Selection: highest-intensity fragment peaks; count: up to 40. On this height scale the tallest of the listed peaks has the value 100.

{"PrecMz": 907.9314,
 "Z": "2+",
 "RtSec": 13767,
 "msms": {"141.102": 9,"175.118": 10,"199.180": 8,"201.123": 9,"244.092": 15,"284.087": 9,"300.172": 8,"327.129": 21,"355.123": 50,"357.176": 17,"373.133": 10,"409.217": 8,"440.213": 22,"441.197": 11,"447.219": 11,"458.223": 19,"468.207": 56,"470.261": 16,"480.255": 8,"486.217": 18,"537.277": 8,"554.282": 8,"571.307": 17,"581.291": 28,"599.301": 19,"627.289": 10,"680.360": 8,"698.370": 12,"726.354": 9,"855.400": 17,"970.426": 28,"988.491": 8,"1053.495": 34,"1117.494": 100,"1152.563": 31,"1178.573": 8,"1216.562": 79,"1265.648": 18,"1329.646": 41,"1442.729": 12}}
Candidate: EN[+0.9840]GALLVFDEVM[+15.9949]TGFR (confidence 80%)
Peak labels: [(175.118, "y1"), (244.092, "N[+0.9840]GA internal"), (284.087, "b3-H2O"), (355.123, "b4-H2O"), (357.176, "N[+0.9840]GAL internal"), (373.133, "b4"), (458.223, "a5"), (468.207, "b5-H2O"), (480.255, "y4"), (486.217, "b5"), (571.307, "a6"), (581.291, "b6-H2O"), (599.301, "b6"), (627.289, "y5"), (680.360, "b7-H2O"), (698.370, "b7"), (726.354, "y6"), (855.400, "y7"), (970.426, "y8"), (1053.495, "y9-CH4SO"), (1117.494, "y9"), (1152.563, "y10-CH4SO"), (1216.562, "y10"), (1265.648, "y11-CH4SO"), (1329.646, "y11"), (1442.729, "y12")]

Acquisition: The sample: organism: Synechococcus; treatment: cyanophage infection. Digestion protease: trypsin. Tandem mass spectra were obtained on Q Exactive by means of HCD fragmentation.